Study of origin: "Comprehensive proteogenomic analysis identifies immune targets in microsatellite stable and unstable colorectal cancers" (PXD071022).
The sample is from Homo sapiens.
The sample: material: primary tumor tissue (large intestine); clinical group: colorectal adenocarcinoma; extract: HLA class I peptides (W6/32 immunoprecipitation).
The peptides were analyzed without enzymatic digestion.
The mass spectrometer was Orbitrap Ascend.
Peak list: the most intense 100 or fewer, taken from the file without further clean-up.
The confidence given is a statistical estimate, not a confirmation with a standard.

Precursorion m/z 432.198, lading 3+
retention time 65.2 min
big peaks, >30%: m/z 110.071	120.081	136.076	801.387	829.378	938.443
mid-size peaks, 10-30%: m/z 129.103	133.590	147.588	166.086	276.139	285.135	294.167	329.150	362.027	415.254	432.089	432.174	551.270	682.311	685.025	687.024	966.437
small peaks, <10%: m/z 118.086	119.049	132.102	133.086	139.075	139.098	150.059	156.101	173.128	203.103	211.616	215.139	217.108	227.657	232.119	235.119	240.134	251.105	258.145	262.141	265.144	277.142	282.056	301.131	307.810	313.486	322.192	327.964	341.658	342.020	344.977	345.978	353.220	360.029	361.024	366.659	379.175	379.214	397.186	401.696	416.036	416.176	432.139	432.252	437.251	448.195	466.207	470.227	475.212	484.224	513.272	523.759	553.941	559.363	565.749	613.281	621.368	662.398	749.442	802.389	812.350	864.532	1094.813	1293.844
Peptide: RHQEMFHYF, 99%
Chemical formula: C60H79N17O14S
Matched intensity: 61%
Backbone bonds with an ion: 7 of 8
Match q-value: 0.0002
Protein: E3 ubiquitin-protein ligase TRIM31 (TRIM31, Q9BZY9)
Measured neutral mass: 1293.572 Da
Assignments: 166.086 is y1, 329.150 is y2, 466.207 is y3, 613.281 is y4, 294.167 is b2, 147.588 is b2++, 211.616 is b3++, 551.270 is b4, 276.139 is b4++, 682.311 is b5, 341.658 is b5++, 829.378 is b6, 966.437 is b7, 448.195 is y3-H2O, 139.075 is b2-NH3++, 203.103 is b3-NH3++, 812.350 is b6-NH3, 475.212 is b7-NH3++, 801.387 is a6, 938.443 is a7, 285.135 is FH internal, 301.131 is HY internal, 416.176 is MFH internal, 110.071 is immonium H, 120.081 is immonium F, 136.076 is immonium Y, 802.389 is a6 iso1